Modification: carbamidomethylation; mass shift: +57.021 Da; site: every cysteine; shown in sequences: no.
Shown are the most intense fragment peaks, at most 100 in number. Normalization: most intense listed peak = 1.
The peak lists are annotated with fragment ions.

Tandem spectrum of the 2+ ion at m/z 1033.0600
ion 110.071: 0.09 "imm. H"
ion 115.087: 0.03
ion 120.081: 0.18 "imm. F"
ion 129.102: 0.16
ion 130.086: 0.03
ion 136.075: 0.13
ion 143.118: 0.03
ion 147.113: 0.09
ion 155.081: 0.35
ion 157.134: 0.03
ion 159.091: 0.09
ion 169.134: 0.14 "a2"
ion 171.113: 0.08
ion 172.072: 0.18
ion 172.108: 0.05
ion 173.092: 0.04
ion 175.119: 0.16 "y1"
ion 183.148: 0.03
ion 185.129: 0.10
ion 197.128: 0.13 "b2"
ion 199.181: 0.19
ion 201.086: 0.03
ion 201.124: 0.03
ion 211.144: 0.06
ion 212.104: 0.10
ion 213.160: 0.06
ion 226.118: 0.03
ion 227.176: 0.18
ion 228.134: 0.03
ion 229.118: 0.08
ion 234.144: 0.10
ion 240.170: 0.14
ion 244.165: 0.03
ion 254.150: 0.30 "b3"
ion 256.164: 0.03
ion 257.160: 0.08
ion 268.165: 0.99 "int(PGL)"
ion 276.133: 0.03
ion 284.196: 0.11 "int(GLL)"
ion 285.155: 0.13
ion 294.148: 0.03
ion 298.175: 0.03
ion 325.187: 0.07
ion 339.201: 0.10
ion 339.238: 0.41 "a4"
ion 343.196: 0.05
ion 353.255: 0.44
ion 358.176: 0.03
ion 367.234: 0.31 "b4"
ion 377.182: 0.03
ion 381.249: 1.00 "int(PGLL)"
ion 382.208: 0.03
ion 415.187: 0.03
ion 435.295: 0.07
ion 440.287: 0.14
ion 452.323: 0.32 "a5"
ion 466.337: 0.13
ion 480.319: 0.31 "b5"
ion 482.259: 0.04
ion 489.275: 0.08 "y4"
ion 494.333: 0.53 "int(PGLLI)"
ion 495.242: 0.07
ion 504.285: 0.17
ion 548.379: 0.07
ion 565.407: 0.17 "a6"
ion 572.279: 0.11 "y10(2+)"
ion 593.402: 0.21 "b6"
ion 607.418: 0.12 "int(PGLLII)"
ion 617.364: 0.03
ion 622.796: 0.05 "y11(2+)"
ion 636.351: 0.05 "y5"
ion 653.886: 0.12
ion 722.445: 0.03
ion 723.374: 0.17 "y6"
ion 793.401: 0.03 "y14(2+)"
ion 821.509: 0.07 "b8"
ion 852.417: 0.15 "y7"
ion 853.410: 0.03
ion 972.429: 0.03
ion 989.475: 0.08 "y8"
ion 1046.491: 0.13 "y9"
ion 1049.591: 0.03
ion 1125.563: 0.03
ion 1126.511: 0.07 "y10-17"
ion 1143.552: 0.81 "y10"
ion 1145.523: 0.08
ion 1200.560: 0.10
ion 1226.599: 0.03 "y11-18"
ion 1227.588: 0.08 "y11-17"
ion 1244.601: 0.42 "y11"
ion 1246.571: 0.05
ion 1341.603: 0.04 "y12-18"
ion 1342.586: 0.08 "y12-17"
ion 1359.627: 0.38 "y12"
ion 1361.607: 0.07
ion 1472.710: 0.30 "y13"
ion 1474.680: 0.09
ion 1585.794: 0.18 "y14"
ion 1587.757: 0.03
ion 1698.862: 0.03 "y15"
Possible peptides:
* VPGLLIIDTPGHESFSNLR | 0.99
Elemental formula: C93H149N25O28; Calculated mass: 2064.1004 Da; Mass error: +2.4 ppm; Bonds covered: 15 of 18; From protein: Eukaryotic translation initiation factor 5B (NCU05270, Q7S829); Residues the ladder does not order: V1-P2, S16-L18

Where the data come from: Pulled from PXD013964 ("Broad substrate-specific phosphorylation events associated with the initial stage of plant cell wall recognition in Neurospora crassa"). Sample source (organism): Neurospora crassa. Sample conditions: strain: FGSC 2489; genotype: wild type; medium: Vogel's salts, pre-grown on 2% sucrose; treatment: glucomannodextrins; dose: 2 mM; time: 2 minute. Protein cleavage by trypsin. MS used: Q Exactive.